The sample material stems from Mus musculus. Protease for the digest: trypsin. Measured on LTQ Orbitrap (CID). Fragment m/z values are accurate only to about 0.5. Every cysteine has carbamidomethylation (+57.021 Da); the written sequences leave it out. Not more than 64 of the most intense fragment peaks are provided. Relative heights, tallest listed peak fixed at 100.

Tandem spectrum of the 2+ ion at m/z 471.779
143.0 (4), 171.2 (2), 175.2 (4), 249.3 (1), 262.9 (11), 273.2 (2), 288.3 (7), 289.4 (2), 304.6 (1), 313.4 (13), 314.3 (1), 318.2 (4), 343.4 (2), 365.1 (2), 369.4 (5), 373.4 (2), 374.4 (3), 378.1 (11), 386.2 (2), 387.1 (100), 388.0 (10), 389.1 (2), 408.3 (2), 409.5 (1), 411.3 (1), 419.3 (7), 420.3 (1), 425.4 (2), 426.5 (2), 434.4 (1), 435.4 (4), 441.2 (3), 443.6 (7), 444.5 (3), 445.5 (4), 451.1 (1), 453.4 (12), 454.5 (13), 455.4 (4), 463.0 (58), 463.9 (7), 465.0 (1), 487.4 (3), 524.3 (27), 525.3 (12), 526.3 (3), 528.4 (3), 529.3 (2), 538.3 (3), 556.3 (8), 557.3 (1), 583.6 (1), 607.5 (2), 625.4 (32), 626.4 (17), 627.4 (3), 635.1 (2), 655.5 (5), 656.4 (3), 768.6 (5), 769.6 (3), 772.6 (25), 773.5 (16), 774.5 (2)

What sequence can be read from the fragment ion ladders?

Precursor (2+) at m/z 471.779: neutral mass 941.543 Da.

We read the y series from the C-terminus, starting from water plus a proton (19.018):
y1 175.2: +156.2 = R
y2 288.3: +113.1 = L/I
y4 524.3: +236.0 = possibly H + V
y5 625.4: +101.1 = T
y6 772.6: +147.2 = F
Step from the final y ion to the whole peptide (MH+): 170.0 = possibly A + V, or G + L/I

b ions in order from the N-terminus, measured from a proton (1.007):
b2 171.2: +170.2 = possibly A + V, or G + L/I
b3 318.2: +147.0 = F
b4 419.3: +101.1 = T
b5 556.3: +137.0 = H
b6 655.5: +99.2 = V
b7 768.6: +113.1 = L/I
Difference between MH+ less water and the last b ion: 155.9 = R

Result: <gap 170.2>FTHVLR, incomplete where a mass is shown. I and L are not distinguished.

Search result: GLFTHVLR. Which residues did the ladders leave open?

GL weighs 170.106, for the gap of 170.2.
The whole peptide comes to 941.545 Da, against 941.543 measured.

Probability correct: 99%
Labelled peaks: 175.2 -> y1; 288.3 -> y2; 524.3 -> y4; 262.9 -> y4++; 625.4 -> y5; 313.4 -> y5++; 772.6 -> y6; 171.2 -> b2; 318.2 -> b3; 419.3 -> b4; 556.3 -> b5; 655.5 -> b6; 768.6 -> b7; 369.4 -> y3-H2O; 607.5 -> y5-H2O; 378.1 -> y6-H2O++; 538.3 -> b5-H2O; 528.4 -> a5; 387.1 -> y6++ or y3; 463.0 -> precursor-H2O++; 420.3 -> b4 M+1; 525.3 -> y4 M+1; 557.3 -> b5 M+1; 626.4 -> y5 M+1; 769.6 -> b7 M+1; 773.5 -> y6 M+1